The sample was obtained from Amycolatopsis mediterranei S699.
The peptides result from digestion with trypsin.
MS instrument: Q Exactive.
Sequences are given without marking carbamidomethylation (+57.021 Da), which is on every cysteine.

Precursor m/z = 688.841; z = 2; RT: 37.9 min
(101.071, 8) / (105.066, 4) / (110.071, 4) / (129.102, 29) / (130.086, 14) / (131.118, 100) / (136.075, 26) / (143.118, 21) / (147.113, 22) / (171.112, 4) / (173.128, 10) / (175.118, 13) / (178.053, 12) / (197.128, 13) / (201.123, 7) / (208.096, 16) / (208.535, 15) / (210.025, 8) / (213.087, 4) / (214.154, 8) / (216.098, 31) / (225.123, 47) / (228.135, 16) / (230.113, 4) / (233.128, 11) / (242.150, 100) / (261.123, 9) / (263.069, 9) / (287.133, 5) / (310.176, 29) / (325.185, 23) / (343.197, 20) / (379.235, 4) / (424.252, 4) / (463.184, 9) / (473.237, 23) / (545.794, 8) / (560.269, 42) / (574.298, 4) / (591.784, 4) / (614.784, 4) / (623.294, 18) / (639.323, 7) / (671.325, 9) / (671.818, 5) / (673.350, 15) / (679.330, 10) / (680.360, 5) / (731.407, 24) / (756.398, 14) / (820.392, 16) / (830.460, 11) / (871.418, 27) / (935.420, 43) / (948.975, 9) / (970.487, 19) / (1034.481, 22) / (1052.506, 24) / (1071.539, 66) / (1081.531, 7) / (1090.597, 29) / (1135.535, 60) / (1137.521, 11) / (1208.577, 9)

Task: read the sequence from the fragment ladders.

From precursor m/z 688.841 and charge 2+, the neutral mass comes to 1375.667 Da.

y series, C-terminal end first, starting from the mass of water plus a proton (19.018):
y1 147.113: +128.095 = K
y2 310.176: +163.063 = Y
y3 473.237: +163.061 = Y
y4 560.269: +87.032 = S
y5 673.350: +113.081 = L/I
y6 820.392: +147.042 = M(+15.99)
y7 935.420: +115.028 = D
y8 1034.481: +99.061 = V
y9 1135.535: +101.054 = T
Delta mass, final y ion to intact peptide (MH+): 241.14 = a gap, perhaps L/I + Q

b series, N-terminal end first, starting from the mass of a proton (1.007):
b2 242.150: +241.143 = a gap, perhaps L/I + Q
b3 343.197: +101.047 = T

What the steps support is (241.143 Da)TVDM[+15.9949]LSYYK; they leave the rest open. Leu and Ile weigh the same, so both are written L.

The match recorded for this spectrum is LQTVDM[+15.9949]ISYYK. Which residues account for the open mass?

Gap 241.143 -> LQ (241.143)
The whole peptide comes to 1375.669 Da, against 1375.667 measured.

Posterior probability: 0.99
Annotated peaks: 147.113 y1 | 310.176 y2 | 473.237 y3 | 560.269 y4 | 673.350 y5 | 820.392 y6 | 935.420 y7 | 1034.481 y8 | 1135.535 y9 | 242.150 b2 | 343.197 b3 | 129.102 y1-18 | 130.086 y1-17 | 871.418 y7-64 | 970.487 y8-64 | 1071.539 y9-64 | 623.294 y10-18^2 | 225.123 b2-17 | 325.185 b3-18 | 424.252 b4-18 | 214.154 a2 | 173.128 TV-28 internal | 201.123 TV internal | 230.113 QT internal | 263.069 DM[+15.9949] internal | 463.184 TVDM[+15.9949] internal | 101.071 immonium Q | 136.075 immonium Y